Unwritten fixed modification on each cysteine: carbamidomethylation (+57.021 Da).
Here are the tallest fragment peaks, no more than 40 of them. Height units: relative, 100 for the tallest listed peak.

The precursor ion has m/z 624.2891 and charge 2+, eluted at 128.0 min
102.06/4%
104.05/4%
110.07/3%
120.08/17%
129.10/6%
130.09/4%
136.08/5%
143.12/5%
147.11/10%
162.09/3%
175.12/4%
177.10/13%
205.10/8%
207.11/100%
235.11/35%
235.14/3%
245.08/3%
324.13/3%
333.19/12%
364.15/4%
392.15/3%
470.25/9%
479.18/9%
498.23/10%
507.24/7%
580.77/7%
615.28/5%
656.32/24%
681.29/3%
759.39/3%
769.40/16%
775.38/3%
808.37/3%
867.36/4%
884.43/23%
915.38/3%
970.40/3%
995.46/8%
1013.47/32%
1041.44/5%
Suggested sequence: SFEDLGEHWK
How sure: 99%
PTMs: none | Elemental formula: C57H78N14O18 | Precursor mass error: +1.4 ppm | Matched intensity: 84% | Bonds covered: 8 of 9 | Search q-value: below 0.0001
Annotated peaks: 102.06 -> immonium E, 110.07 -> immonium H, 120.08 -> immonium F, 129.10 -> y1-H2O, 130.09 -> y1-NH3, 147.11 -> y1, 207.11 -> a2, 235.11 -> b2, 245.08 -> int. ED, 324.13 -> int. GEH, 333.19 -> y2, 364.15 -> b3, 392.15 -> int. FED, 470.25 -> y3, 479.18 -> b4, 498.23 -> y8-H2O 2+, 507.24 -> y8 2+, 580.77 -> y9 2+, 615.28 -> precursor-H2O 2+, 656.32 -> y5, 769.40 -> y6, 884.43 -> y7, 915.38 -> b8, 995.46 -> y8-H2O, 1013.47 -> y8

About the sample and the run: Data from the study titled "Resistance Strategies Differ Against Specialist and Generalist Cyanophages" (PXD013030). Sample conditions: organism: Synechococcus; treatment: cyanophage infection. Proteins were cut into peptides with trypsin. Mass spectrometer: Q Exactive. Fragmentation method: HCD.